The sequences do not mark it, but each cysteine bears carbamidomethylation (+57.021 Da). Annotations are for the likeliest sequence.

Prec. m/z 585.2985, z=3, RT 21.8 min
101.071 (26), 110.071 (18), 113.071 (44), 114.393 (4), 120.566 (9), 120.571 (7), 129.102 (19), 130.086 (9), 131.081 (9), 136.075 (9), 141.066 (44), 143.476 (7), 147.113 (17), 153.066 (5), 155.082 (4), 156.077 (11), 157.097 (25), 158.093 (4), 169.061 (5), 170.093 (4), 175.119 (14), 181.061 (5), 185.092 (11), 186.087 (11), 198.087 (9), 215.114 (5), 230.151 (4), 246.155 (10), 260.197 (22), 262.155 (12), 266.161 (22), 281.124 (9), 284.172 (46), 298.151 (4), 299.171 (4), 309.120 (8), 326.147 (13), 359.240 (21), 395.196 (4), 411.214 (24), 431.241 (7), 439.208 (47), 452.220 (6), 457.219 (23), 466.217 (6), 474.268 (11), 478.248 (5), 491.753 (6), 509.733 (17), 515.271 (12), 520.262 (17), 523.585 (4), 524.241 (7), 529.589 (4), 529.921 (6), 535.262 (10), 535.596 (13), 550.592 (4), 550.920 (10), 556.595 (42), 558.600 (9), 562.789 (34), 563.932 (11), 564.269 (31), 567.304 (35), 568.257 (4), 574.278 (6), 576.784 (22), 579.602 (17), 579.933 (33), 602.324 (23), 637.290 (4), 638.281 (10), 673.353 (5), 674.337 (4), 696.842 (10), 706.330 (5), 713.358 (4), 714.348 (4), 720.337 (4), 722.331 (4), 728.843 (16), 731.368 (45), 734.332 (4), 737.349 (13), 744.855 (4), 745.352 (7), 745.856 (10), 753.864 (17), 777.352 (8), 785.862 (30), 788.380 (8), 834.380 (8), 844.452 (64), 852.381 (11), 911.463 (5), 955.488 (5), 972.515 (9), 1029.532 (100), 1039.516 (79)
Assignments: -
What it could be: no reliable match
Precursor neutral mass: 1752.874 Da

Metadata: Protein digestion was performed with trypsin. These spectra were measured on Orbitrap Ascend.